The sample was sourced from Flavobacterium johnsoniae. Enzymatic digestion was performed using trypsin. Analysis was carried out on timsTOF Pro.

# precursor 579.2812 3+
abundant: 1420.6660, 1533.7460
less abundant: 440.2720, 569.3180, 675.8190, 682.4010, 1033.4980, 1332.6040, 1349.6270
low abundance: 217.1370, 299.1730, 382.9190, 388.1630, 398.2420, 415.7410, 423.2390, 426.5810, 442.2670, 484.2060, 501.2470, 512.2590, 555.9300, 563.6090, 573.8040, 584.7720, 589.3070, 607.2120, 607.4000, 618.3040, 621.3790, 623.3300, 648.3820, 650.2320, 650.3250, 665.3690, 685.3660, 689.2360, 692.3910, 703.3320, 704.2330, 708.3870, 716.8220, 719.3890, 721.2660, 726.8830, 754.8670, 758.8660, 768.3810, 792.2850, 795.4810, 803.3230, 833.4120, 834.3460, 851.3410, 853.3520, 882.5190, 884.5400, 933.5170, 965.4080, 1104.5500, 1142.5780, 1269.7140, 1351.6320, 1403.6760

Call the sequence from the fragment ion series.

Precursor m/z = 579.2812, charge = 3+, neutral mass = 1734.822 Da.

y series, C-terminal residue first, counted from water plus a proton (19.018):
y? 440.2720: +421.2542 = a gap, left open
y? 569.3180: +129.0460 = E
y? 682.4010: +113.0830 = L/I
y? 795.4810: +113.0800 = L/I
y? 882.5190: +87.0380 = S
y? 1033.4980: +150.9790 = C(+47.98)
y? 1104.5500: +71.0520 = A
y? 1349.6270: +245.0770 = a gap that may be M + N (this step gives no order)
y? 1420.6660: +71.0390 = A
y? 1533.7460: +113.0800 = L/I
Step from the last y ion to MH+: 202.08 = a gap that may be A + M, or T + T (this step gives no order)

b ions, from the N-terminus, starting at a proton (1.007):
b? 501.2470: +500.2397 = a gap, left open
b? 703.3320: +202.0850 = a gap that may be A + M, or T + T (this step gives no order)

Given the precursor mass, the b ion at 501.2470 and the y ion at 1349.6270 break bonds that are 114.04 apart: N
Given the precursor mass, the b ion at 501.2470 and the y ion at 1104.5500 break bonds that are 131.04 apart: M

Result: {202.08}LANMAC(triox)SLLE{421.2542}, incomplete where a mass is shown. Any L could be I.

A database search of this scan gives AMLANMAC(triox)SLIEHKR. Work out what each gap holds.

AM weighs 202.078, for the gap of 202.08.
HKR weighs 421.255, for the gap of 421.2542.
Its calculated mass is 1734.822 Da, and the precursor gives 1734.822.

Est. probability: 0.90
What each peak is: 299.17 internal LAN, 388.16 internal ANMA, 398.24 y6++, 423.24 y3-NH3, 440.27 y3, 501.25 b5, 569.32 y4, 618.30 y10++, 665.37 y5-NH3, 682.40 y5, 703.33 b7, 758.87 y13-NH3++, 795.48 y6, 882.52 y7, 1033.50 y8, 1104.55 y9, 1332.60 y11-NH3, 1349.63 y11, 1420.67 y12, 1533.75 y13